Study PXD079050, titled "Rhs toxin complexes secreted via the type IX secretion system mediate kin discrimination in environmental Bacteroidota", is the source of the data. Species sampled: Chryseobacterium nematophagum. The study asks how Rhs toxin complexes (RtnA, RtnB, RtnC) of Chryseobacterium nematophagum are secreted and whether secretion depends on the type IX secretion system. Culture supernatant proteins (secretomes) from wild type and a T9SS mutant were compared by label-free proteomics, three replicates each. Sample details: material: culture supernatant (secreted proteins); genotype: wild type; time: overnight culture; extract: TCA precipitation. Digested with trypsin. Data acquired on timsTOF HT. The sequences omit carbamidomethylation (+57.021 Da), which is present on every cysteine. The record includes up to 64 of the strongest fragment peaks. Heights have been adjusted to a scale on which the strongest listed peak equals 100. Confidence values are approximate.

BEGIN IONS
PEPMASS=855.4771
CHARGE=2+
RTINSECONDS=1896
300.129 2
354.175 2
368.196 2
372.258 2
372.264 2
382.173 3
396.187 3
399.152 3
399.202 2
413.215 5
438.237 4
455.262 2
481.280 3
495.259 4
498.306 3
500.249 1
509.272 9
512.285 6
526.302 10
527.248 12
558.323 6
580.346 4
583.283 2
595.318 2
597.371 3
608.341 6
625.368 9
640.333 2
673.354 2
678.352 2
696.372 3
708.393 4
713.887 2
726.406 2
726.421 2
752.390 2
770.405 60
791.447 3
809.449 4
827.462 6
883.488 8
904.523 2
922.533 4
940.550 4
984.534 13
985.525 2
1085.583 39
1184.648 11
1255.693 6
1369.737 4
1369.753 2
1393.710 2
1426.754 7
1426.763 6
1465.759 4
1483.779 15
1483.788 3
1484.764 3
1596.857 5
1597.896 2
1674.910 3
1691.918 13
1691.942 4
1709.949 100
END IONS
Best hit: LIGGNAVTTIPDADKPK
ID confidence: 99%
Could also be: none
PTMs: none
Calculated mass: 1708.9359 Da
Intensity explained: 79%
From protein: Teneurin-like YD-shell domain-containing protein (D1632_10710, A0A3M7LBY0)
Fragment annotation:
internal-GGNA 300.13
y3 372.26
internal-PDAD 399.15
b5-NH3 438.24
b5 455.26
a6 498.31
b6-NH3 509.27
b6 526.30
internal-PDADK 527.25
y5 558.32
a7 597.37
b7-NH3 608.34
b7 625.37
y6 673.35
y14^2 713.89
b8 726.42
y7-H2O 752.39
y7 770.41
b9-H2O 809.45
b9 827.46
y8 883.49
b10-H2O 922.53
b10 940.55
y9 984.53
y10 1085.58
y11 1184.65
y12 1255.69
y13 1369.74
y14 1426.75
y15-H2O 1465.76
y15 1483.78
y16 1596.86
precursor 1709.95